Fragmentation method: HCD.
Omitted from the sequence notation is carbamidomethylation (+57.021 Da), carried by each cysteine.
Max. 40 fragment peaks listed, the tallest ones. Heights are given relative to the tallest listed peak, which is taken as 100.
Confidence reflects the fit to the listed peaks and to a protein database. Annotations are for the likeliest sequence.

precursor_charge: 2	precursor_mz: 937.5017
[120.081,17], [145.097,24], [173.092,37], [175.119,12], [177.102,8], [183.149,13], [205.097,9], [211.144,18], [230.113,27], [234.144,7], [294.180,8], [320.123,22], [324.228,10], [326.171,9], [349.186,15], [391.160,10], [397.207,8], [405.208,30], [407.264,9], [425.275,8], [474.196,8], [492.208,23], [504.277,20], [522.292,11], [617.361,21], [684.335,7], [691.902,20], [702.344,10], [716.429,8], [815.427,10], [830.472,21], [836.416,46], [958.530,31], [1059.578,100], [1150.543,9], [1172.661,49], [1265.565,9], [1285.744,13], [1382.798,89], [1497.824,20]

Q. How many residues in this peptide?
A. The peptide is 17 residues long.

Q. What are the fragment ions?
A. 175.119: y1 +R | 405.208: y3 +TE | 504.277: y4 +V | 617.361: y5 +I | 716.429: y6 +V | 830.472: y7 +N | 958.530: y8 +Q | 1059.578: y9 +T | 1172.661: y10 +L | 1285.744: y11 +L | 1382.798: y12 +P | 691.902: y12^2 | 1497.824: y13 +D | 173.092: b2 +TA | 230.113: b3 +G | 492.208: b5 +FD | 702.344: b7 +PL | 815.427: b8 +L | 474.196: b5-H2O | 684.335: b7-H2O | 145.097: a2 | 177.102: GF-CO internal | 183.149: PL-CO internal | 205.097: GF internal | 211.144: PL internal | 320.123: GFD internal | 324.228: PLL internal | 326.171: DPL internal | 391.160: AGFD internal | 425.275: PLLT internal | 120.081: imm. F

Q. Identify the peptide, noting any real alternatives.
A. TAGFDPLLTQNVIVTER, 0.99

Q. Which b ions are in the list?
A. b2, b3, b5, b7 and b8.